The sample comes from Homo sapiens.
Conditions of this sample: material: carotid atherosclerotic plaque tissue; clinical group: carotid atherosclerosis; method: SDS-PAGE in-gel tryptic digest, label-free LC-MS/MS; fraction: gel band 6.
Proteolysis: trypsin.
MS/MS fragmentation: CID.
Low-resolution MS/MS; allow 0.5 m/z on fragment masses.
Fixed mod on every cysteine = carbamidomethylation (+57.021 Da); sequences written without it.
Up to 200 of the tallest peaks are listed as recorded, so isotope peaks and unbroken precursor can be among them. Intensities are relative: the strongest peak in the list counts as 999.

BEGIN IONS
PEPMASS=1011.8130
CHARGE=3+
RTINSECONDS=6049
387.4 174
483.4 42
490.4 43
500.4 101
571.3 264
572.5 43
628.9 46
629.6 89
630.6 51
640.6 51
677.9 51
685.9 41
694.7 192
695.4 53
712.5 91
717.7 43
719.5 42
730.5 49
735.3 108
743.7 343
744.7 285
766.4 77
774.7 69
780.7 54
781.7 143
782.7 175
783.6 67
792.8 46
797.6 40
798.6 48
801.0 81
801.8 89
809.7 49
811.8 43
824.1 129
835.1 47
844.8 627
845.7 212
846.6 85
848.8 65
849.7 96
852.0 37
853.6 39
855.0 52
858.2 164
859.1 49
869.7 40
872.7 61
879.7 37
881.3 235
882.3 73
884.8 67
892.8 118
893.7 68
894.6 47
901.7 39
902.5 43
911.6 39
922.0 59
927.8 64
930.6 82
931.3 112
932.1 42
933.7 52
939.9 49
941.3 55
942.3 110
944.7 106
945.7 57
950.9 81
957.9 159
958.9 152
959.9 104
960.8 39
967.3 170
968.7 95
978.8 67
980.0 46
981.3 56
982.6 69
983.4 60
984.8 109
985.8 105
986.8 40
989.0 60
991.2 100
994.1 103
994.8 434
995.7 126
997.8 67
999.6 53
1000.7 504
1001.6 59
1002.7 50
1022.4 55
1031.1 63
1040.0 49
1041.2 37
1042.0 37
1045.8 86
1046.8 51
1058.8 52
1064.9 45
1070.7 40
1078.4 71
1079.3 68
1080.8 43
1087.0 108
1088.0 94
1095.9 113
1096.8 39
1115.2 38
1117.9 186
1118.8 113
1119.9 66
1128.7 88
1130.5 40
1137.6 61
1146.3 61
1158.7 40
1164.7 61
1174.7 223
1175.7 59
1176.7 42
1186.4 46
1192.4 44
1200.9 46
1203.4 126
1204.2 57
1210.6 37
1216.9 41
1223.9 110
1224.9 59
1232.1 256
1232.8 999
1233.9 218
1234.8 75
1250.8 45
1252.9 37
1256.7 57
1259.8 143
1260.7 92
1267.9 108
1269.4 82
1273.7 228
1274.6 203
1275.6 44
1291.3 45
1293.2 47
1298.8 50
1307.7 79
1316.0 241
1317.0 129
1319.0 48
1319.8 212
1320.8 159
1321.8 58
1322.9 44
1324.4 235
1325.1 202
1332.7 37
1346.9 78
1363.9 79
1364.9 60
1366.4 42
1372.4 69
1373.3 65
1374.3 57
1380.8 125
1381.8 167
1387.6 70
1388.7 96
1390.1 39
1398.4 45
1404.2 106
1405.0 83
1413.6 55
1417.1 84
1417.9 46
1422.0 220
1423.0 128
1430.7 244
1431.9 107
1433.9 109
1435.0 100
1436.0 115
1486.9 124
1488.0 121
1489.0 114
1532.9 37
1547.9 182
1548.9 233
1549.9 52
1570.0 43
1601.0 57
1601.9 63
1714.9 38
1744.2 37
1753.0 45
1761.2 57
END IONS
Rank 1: VKNNDPEM(ox)TEVNVNNSDCITNEILVR [very high]
Modified residues: oxidation on M8; Formula: C123H205N37O48S2; Precursor error: -0.2 ppm; Intensity explained: 37%; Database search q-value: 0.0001; Species: Homo sapiens; Observed mass: 3032.417 Da
Fragment ions: 387.4 [y3]; 629.6 [y5]; 694.7 [b12++]; 743.7 [y6]; 797.6 [b7]; 801.0 [b14++]; 824.1 [y14++]; 844.8 [y7]; 845.7 [y7 M+1]; 858.2 [b15++]; 881.3 [y15++]; 930.6 [y16++]; 944.7 [b8]; 945.7 [b8 M+1]; 957.9 [y8]; 994.8 [y17++]; 1045.8 [y18++ or b9]; 1095.9 [b19++]; 1117.9 [y9]; 1118.8 [y9 M+1]; 1174.7 [b10]; 1175.7 [b10 M+1]; 1203.4 [b21++]; 1232.8 [y10]; 1233.9 [y10 M+1]; 1256.7 [b11-NH3]; 1267.9 [b22++]; 1273.7 [b11]; 1274.6 [b11 M+1]; 1319.8 [y11]; 1320.8 [y11 M+1]; 1324.4 [b23++]; 1380.8 [b24++]; 1433.9 [y12]; 1435.0 [y12 M+1]; 1486.9 [b13]; 1488.0 [b13 M+1]; 1547.9 [y13]; 1714.9 [b15]